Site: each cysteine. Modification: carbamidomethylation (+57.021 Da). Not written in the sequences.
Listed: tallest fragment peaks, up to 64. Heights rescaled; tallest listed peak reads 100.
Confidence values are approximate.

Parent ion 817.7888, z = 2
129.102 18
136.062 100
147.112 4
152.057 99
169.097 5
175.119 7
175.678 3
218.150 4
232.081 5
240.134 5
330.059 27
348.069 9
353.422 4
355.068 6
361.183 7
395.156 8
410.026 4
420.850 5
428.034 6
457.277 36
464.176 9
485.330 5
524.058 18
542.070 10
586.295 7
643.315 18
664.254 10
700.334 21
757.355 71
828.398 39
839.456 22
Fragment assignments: 175.119 y1 | 361.183 y3 | 586.295 y5 | 643.315 y6 | 700.334 y7 | 757.355 y8 | 828.398 y9
Peptide matches:
- EVS[+79.9663]DS[+79.9663]EAGGGPQGER (prob. 0.99)
Modified residues: phosphorylation on S3 and phosphorylation on S5 | Elemental formula: C57H93N19O33P2 | Calculated monoisotopic mass: 1633.5658 Da | Matched intensity: 29% | Cleavages seen: 7 of 14 | Species: Homo sapiens | Neutral mass: 1633.563 Da

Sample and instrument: The sample derives from Homo sapiens. Recorded for this sample: material: cancer cell line. The enzyme used for digestion was trypsin. For these measurements the instrument was Q Exactive Plus.